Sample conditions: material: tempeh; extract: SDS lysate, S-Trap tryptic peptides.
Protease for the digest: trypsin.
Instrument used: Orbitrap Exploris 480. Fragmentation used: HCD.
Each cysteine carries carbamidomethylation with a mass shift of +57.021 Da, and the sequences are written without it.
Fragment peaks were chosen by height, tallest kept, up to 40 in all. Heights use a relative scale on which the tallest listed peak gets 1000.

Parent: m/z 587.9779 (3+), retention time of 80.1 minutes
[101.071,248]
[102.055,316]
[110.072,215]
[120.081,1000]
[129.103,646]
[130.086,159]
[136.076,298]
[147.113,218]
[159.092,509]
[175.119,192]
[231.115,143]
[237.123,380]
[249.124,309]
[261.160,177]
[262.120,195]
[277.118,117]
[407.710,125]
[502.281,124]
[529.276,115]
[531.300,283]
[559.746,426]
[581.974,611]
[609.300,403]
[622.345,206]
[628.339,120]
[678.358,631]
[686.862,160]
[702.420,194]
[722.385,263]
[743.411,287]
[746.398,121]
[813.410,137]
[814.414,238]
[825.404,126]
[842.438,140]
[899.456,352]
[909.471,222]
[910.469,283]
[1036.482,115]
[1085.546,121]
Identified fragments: 147.11 [y1], 702.42 [y6], 622.35 [y11^2+], 686.86 [y12^2+], 743.41 [y13^2+], 277.12 [b2], 129.10 [y1-H2O], 130.09 [y1-NH3], 678.36 [y12-NH3^2+], 102.06 [a1], 249.12 [a2], 581.97 [precursor-H2O^3+], 261.16 [FL internal], 101.07 [Q immonium], 110.07 [H immonium], 120.08 [F immonium]
Peptide call: EFLEHAFSVDKQIAK
Assignment confidence: probable, 90%
Formula: C81H124N20O24 | Monoisotopic mass: 1760.9097 Da | Backbone bonds with an ion: 5 of 14 | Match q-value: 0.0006 | Specificity: one end was not made by the enzyme | Order taken from the database: E1-F2, H5-V9, D10-A14